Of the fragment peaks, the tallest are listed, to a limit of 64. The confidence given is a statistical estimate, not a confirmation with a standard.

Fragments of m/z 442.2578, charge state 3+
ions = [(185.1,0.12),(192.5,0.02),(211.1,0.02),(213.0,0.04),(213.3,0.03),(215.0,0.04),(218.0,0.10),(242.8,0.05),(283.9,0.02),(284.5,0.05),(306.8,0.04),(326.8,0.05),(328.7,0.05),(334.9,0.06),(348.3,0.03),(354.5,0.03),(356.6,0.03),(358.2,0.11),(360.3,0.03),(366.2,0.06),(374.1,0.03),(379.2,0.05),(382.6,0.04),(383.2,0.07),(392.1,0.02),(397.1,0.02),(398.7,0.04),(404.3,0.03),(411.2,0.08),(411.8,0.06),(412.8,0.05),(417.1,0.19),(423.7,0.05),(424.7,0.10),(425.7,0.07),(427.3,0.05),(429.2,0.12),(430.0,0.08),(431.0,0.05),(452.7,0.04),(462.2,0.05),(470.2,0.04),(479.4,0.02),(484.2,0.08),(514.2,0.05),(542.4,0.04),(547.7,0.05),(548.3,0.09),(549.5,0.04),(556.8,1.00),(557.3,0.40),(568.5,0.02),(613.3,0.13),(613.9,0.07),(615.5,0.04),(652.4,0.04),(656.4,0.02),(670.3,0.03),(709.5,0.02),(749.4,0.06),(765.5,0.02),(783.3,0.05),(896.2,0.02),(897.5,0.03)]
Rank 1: (pyro)-QVITNLLSNALR, 45%
Observed mass: 1323.752 Da
Ion assignments: {"b2": 211.1, "y10(2+)": 557.3, "b6": 652.4, "b7": 765.5}

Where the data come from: The material is from Escherichia coli. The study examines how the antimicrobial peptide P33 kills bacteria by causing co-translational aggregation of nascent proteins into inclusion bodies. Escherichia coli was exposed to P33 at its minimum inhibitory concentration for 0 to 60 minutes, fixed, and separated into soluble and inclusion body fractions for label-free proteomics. Sample conditions: material: cells. Proteolytic enzyme: trypsin. The instrument was LTQ Orbitrap Elite. Fragment m/z values are accurate only to about 0.5.